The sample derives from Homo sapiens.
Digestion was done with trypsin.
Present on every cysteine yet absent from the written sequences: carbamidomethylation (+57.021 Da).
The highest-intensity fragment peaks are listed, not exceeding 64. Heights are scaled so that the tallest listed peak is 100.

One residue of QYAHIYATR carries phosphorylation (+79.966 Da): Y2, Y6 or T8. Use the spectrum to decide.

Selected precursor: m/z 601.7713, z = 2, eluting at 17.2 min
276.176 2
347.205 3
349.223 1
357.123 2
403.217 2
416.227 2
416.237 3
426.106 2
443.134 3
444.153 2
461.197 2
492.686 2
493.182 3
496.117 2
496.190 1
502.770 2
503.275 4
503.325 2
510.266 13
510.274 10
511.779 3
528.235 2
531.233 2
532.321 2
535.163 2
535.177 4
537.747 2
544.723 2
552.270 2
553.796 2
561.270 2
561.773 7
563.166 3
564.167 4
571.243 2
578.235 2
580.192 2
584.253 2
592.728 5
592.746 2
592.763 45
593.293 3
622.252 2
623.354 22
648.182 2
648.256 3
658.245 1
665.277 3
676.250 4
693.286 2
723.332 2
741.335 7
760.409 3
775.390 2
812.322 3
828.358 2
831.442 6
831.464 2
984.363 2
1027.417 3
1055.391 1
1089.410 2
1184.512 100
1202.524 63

Looking at y4+ at 510.266, y5+ at 623.354 and y7+ at 831.442, the match is with Y2, not with Y6. The ions y4+ at 510.266, y5+ at 623.354 and y7+ at 831.442 fit Y2 and not T8. Y2 is the site: QY[Phospho]AHIYATR.

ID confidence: 0.99
Fragment matches:
mz,ion
347.21,y3+
416.23,y7++
426.11,b3-NH3+
443.13,b3+
510.27,y4+
537.75,y8++
563.17,b4-NH3+
580.19,b4+
592.76,prec-H2O++
623.35,y5+
665.28,a5+
676.25,b5-NH3+
693.29,b5+
760.41,y6+
831.44,y7+